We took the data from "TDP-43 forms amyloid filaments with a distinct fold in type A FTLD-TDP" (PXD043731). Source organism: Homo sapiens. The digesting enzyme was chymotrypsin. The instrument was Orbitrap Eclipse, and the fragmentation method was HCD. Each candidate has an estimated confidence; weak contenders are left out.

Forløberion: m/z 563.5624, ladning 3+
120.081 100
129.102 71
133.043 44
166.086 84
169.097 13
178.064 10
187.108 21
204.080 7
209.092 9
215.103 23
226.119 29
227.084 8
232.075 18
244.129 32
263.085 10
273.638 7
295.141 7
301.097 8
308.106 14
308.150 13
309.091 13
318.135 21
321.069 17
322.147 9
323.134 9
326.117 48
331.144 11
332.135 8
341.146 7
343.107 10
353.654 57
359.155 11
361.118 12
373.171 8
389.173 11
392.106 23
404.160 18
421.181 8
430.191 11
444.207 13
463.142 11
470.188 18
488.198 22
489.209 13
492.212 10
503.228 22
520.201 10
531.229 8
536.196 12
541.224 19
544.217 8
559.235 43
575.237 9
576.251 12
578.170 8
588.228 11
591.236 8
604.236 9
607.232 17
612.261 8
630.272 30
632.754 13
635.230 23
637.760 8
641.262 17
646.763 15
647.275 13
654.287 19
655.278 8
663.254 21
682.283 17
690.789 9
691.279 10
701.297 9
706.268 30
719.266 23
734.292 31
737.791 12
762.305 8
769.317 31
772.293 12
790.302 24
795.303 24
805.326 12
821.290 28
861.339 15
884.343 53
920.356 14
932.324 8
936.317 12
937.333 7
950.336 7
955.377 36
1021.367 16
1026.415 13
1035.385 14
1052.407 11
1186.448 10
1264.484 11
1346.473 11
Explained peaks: 120.081 (imm F) | 133.043 (imm C(cam)) | 166.086 (y1) | 187.108 (a2) | 215.103 (b2) | 308.106 (y2-H2O) | 326.117 (y2) | 332.135 (b5 2+) | 343.107 (internal EAC[+57.0215]-H2O) | 359.155 (internal DDK) | 361.118 (internal EAC[+57.0215]) | 373.171 (internal DKE) | 392.106 (internal C[+57.0215]C[+57.0215]A) | 404.160 (internal DKC[+57.0215]) | 430.191 (internal ADDK) | 444.207 (internal DKEA) | 463.142 (internal C[+57.0215]C[+57.0215]AA) | 488.198 (internal DDKE) | 489.209 (internal KEAC[+57.0215]) | 503.228 (b4) | 520.201 (internal KC[+57.0215]C[+57.0215]A) | 637.760 (b11-H2O 2+) | 646.763 (b11 2+) | 654.287 (y5) | 663.254 (b5) | 682.283 (b12 2+) | 734.292 (b6) | 737.791 (y12 2+) | 762.305 (b13 2+) | 769.317 (y6) | 795.303 (y13 2+) | 805.326 (b7) | 884.343 (y7) | 920.356 (b8) | 955.377 (y8) | 1026.415 (y9) | 1035.385 (b9) | 1186.448 (y10) | 1346.473 (y11)
Best candidate: VDKC[+57.0215]C[+57.0215]AADDKEAC[+57.0215]F (confidence 99%)
Modified residues: carbamidomethylation on C4, carbamidomethylation on C5 and carbamidomethylation on C13
Formula: C67H105N19O26S3
Calculated mass: 1687.6640 Da
Error: +0.8 ppm
Cleavages seen: 12 of 13
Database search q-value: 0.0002
Protein's organism: Bos taurus
Observed mass: 1687.665 Da